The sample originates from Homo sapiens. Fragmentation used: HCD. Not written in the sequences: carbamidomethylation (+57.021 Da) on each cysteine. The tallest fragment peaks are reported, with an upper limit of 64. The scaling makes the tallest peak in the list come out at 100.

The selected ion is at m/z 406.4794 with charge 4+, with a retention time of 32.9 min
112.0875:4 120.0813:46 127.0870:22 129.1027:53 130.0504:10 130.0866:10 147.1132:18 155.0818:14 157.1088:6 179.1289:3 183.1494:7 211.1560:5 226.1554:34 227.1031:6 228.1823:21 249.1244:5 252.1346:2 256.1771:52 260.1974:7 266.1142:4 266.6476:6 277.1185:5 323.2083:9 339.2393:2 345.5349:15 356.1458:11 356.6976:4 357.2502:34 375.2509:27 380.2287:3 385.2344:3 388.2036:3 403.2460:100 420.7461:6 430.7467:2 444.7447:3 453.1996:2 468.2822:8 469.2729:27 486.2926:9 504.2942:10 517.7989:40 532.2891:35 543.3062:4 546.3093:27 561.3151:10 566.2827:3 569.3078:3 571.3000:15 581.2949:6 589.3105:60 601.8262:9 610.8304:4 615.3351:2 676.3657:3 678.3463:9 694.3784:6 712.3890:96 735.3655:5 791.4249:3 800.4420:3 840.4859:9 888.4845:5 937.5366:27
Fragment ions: 147.1132: y1 +K, 260.1974: y2 +L, 357.2502: y3 +P, 179.1289: y3^2, 486.2926: y4 +E, 615.3351: y5 +E, 712.3890: y6 +P, 356.6976: y6^2, 840.4859: y7 +K, 420.7461: y7^2, 937.5366: y8 +P, 469.2729: y8^2, 517.7989: y9^2 +P, 345.5349: y9^3, 546.3093: y10^2 +G, 610.8304: y11^2 +E, 256.1771: b2 +RV, 403.2460: b3 +F, 532.2891: b4 +E, 266.6476: b4^2, 589.3105: b5 +G, 569.3078: b10^2, 129.1027: y1-18, 130.0866: y1-17, 339.2393: y3-18, 468.2822: y4-18, 694.3784: y6-18, 601.8262: y11-18^2, 385.2344: b3-18, 571.3000: b5-18, 228.1823: a2, 375.2509: a3, 504.2942: a4, 561.3151: a5, 127.0870: int GP-28, 155.0818: int GP, 226.1554: int PK, 227.1031: int PE, 249.1244: int FE-28, 252.1346: int GPP, 277.1185: int FE, 323.2083: int PPK, 356.1458: int PEE, 380.2287: int GPPK, 453.1996: int PEEP, 566.2827: int PEEPL, 581.2949: int PKPEE, 678.3463: int PPKPEE, 112.0875: imm. R-17, 120.0813: imm. F
Proposed sequence: RVFEGPPKPEEPLK
Confidence: 99%
Alternative assignments: -
Modified residues: none; Precursor mass error: +3.5 ppm; Backbone bonds with an ion: 12 of 13; Protein match: Neutral cholesterol ester hydrolase 1 (NCEH1, Q6PIU2); Protein positions: 93-106; Species: Homo sapiens